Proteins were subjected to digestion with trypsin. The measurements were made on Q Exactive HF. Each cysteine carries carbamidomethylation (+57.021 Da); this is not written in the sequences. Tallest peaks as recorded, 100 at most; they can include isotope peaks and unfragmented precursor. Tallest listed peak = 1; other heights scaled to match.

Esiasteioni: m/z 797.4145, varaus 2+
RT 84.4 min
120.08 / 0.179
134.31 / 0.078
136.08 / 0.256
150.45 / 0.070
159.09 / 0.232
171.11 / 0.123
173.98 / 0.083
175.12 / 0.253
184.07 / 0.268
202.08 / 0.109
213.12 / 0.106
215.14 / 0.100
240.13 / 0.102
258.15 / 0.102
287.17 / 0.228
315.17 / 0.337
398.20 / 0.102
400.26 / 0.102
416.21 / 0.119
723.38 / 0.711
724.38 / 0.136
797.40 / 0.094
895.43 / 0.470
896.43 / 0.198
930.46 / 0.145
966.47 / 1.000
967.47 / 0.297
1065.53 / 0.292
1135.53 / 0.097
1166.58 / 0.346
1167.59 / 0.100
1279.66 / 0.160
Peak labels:
m/z 175.12: y1 +R
m/z 723.38: y6
m/z 895.43: y8 +GD
m/z 966.47: y9 +A
m/z 1065.53: y10 +V
m/z 1166.58: y11 +T
m/z 1279.66: y12 +L
m/z 202.08: b3 +GSG
m/z 315.17: b4 +L
m/z 184.07: b3-H2O
m/z 287.17: a4
m/z 171.11: internal GL
m/z 215.14: internal LT
m/z 240.13: internal SGL-H2O
m/z 258.15: internal SGL
m/z 136.08: imm. Y
m/z 724.38: y6 isotope
m/z 896.43: y8 isotope
m/z 967.47: y9 isotope
m/z 1167.59: y11 isotope
Putative IDs:
- GSGLLTVAGDGSYQLR [0.99]
Share of listed intensity explained: 80%
Backbone bonds with an ion: 8 of 15
Neutral mass: 1592.814 Da
Cleavage: one end was not made by the enzyme
Order not shown by the fragments: G1-G3, G9-D10, G11-L15